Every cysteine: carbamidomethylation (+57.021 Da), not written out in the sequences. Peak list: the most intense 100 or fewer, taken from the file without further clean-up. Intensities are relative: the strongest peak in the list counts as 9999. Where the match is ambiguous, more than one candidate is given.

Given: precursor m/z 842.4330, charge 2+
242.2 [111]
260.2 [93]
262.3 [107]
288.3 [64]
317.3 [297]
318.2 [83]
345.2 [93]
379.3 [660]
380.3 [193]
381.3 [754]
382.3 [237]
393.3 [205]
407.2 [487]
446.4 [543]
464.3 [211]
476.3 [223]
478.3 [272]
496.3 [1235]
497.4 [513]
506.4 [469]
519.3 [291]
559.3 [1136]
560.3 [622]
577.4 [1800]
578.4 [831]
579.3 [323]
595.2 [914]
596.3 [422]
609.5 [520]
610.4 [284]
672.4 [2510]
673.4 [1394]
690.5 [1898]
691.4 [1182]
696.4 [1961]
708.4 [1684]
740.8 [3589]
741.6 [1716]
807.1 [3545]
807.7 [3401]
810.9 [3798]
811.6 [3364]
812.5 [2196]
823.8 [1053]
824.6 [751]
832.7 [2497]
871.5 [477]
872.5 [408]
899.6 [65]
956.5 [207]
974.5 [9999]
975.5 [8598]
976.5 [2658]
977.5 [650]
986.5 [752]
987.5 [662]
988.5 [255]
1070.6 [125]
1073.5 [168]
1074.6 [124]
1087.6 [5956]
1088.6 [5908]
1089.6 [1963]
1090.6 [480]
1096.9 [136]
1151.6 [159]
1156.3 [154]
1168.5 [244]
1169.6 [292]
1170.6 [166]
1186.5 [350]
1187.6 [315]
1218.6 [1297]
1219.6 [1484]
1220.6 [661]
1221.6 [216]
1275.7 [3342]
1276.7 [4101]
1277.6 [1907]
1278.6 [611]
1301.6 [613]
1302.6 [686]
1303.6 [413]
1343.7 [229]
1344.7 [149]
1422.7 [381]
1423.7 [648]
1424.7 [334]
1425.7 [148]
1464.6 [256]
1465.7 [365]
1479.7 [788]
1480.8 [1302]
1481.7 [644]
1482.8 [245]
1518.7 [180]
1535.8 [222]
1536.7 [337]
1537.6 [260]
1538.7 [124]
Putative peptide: YLELNNNDISTFLK (90%)
PTMs: none | Elemental formula: C76H118N18O25 | Theoretical neutral mass: 1682.8516 Da | Error: -0.1 ppm | Share of listed intensity explained: 8% | Cleavages seen: 5 of 13 | Protein match: Dynein axonemal heavy chain 1 (Dnah1, E9Q8T7) | Protein positions: 739-752 | Protein's organism: Mus musculus | Observed mass: 1682.851 Da | Order taken from the database: Y1-L4, S10-T11, F12-K14
Annotated peaks: 407.2 -> y3; 595.2 -> y5; 708.4 -> y6; 823.8 -> y7; 519.3 -> b4; 577.4 -> y5-H2O; 690.5 -> y6-H2O; 596.3 -> y5 isotope

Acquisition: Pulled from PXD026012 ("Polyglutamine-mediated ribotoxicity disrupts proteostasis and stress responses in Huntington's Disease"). The study covers Homo sapiens and Mus musculus. Polysome or detergent-resistant aggregate proteins precipitated with methanol-chloroform, reduced, alkylated and trypsin digested in urea. Peptides were separated by nanoLC on a C18 EASY-Spray column and analysed by data-dependent MS/MS on a Q Exactive Plus or Orbitrap Elite. Experimental condition: method: CID, ion trap MS/MS peak list (MaxQuant). Peptides were generated by digestion with trypsin. Fragment m/z values are accurate only to about 0.5.